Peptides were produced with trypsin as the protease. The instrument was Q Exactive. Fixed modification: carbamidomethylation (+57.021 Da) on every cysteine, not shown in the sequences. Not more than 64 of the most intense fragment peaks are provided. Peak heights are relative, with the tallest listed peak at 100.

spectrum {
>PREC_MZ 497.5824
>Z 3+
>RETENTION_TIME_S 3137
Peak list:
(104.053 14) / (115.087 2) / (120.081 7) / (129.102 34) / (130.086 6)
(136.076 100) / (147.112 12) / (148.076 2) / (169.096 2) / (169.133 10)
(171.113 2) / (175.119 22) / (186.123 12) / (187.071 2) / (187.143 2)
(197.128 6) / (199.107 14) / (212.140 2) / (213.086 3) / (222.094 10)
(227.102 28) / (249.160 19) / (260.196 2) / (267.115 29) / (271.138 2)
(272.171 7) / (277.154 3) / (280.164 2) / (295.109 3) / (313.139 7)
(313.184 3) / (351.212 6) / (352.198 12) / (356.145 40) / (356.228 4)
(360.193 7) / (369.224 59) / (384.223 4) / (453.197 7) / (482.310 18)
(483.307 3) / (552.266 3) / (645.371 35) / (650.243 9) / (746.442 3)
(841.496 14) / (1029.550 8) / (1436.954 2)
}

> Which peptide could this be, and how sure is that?
MYPEEPVYLPPR
Est. probability: 99%

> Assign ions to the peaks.
136.08	imm. Y
369.22	y3
356.15	int PEE
645.37	y5
267.12	a2
227.10	int PE
175.12	y1
249.16	int YL-CO
482.31	y4
841.50	y7
104.05	imm. M
199.11	int PE-CO
352.20	y3-NH3
169.13	int PV-CO
650.24	b5
360.19	int PVY
272.17	y2
453.20	int PEEP
197.13	int PV
351.21	y3-H2O
552.27	int PEEPV
277.15	int YL
295.11	b2

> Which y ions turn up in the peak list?
y1, y2, y3, y4, y5 and y7.

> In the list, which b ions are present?
b2 and b5.